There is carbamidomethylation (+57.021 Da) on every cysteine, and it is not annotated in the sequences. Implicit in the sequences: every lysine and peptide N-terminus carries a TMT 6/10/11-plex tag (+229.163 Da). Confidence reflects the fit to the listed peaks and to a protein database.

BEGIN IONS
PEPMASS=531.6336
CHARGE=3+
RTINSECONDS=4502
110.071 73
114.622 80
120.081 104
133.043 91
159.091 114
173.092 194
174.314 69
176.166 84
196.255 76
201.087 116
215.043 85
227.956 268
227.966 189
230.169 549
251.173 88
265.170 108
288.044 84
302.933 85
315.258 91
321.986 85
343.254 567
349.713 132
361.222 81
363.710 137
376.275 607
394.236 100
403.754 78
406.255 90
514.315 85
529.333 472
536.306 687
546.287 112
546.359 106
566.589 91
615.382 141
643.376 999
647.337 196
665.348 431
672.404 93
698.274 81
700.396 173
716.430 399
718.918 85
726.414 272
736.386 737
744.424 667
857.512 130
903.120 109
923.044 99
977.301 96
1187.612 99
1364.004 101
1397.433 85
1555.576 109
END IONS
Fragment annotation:
* 133.043 = immonium C(cam)
* 159.091 = immonium W
* 173.092 = int AE-CO
* 201.087 = int AE
* 230.169 = intact tag
* 315.258 = a1
* 343.254 = b1
* 376.275 = y1
* 529.333 = b2
* 536.306 = y2
* 615.382 = a3
* 643.376 = b3
* 647.337 = y3-H2O
* 665.348 = y3
* 716.430 = a4
* 726.414 = b4-H2O
* 736.386 = y4
* 744.424 = b4
* 857.512 = b5
Candidate sequences:
  LWNTLAECK	0.99
Formula: C66[13C]8H119N15[15N]2O19S | Calculated monoisotopic mass: 1591.8798 Da | Explained intensity: 67% | Backbone bonds with an ion: 8 of 8 | Source protein: Small ribosomal subunit protein RACK1 (Rack1, O18640) | Residues: 132-140 | Taxon: Drosophila melanogaster | Neutral mass: 1591.879 Da

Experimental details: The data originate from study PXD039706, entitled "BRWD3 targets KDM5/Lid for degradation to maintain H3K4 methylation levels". The biological source of the sample is Drosophila melanogaster. The sample: material: embryos; time: 18-24 h after egg laying; extract: anti-HA immunoprecipitation; mixed conditions: BRWD3-HA IP and Oregon-R control IP, 3 replicates each. Proteins were cut into peptides with trypsin. Measured on Orbitrap Fusion (HCD).